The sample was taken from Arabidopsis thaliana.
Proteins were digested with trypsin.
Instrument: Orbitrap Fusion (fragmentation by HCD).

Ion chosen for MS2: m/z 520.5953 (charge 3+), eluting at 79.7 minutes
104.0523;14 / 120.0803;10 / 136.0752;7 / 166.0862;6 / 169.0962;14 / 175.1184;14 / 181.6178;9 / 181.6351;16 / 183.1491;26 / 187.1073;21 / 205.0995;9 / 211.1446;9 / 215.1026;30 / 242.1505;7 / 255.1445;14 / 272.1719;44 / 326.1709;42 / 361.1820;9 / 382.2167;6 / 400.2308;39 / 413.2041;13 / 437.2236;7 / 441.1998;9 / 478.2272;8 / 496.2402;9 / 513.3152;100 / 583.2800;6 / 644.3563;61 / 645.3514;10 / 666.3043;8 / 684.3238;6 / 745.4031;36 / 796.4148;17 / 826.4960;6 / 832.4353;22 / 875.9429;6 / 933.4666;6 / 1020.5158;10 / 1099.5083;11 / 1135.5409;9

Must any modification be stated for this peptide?
No modification to report.

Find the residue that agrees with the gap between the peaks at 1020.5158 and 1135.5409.
gap=115.0251; residue=aspartate (D); residue mass=115.0269

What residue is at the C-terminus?
R, that is, arginine.

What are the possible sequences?
VDPLDSTSTMLQPR
Match confidence: 0.99

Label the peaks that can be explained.
104.0523 is Imm-M, 175.1184 is y1, 183.1491 is internal PL-CO, 187.1073 is a2, 211.1446 is internal PL, 215.1026 is b2, 242.1505 is internal LQ, 255.1445 is y2-NH3, 272.1719 is y2, 326.1709 is internal DPL, 400.2308 is y3, 413.2041 is internal PLDS, 441.1998 is internal DPLD, 513.3152 is y4, 644.3563 is y5, 745.4031 is y6, 832.4353 is y7, 1020.5158 is y9, 1135.5409 is y10

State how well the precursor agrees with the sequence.
m/z calculated: 520.5960. Resulting error: -1.3 ppm.

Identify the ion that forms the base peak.
The identity of the m/z 513.3152 peak is y4: the last 4 residues (LQPR), charge 1+.